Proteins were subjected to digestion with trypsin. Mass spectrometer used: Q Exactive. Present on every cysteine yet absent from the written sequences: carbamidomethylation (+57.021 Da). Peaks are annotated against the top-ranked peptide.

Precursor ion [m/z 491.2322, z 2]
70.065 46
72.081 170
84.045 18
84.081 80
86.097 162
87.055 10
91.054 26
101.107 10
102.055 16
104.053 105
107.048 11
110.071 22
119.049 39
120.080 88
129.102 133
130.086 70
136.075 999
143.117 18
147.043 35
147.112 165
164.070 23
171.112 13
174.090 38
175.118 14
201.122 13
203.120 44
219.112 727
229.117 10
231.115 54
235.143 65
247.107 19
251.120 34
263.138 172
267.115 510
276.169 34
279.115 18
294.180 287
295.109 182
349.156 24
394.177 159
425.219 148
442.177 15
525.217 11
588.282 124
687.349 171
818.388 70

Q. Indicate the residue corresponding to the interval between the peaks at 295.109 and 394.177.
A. Gap: 99.068 | Match: valine (V) | Residue mass: 99.068

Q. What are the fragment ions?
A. 147.112 -> y1 +K, 294.180 -> y2 +F, 425.219 -> y3 +M, 588.282 -> y4 +Y, 687.349 -> y5 +V, 818.388 -> y6 +M, 295.109 -> b2 +YM, 394.177 -> b3 +V, 129.102 -> y1-H2O, 130.086 -> y1-NH3, 276.169 -> y2-H2O, 267.115 -> a2, 203.120 -> int(MV-CO), 231.115 -> int(MV), 235.143 -> int(VY-CO), 251.120 -> int(MF-CO), 263.138 -> int(VY), 279.115 -> int(MF), 442.177 -> int(YMF), 525.217 -> int(MVYM), 72.081 -> imm(V), 84.081 -> imm(K-NH3), 101.107 -> imm(K), 104.053 -> imm(M), 120.080 -> imm(F), 136.075 -> imm(Y)

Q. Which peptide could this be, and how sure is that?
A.
1. YMVYMFK | 0.99

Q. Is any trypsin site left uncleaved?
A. Zero missed sites.

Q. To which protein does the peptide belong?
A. Glyceraldehyde-3-phosphate dehydrogenase (GAPDH, A0A671X8D7), residues 94 to 100 (shared; other genes: 1).

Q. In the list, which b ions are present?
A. b2 and b3.

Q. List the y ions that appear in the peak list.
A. y1, y2, y3, y4, y5 and y6.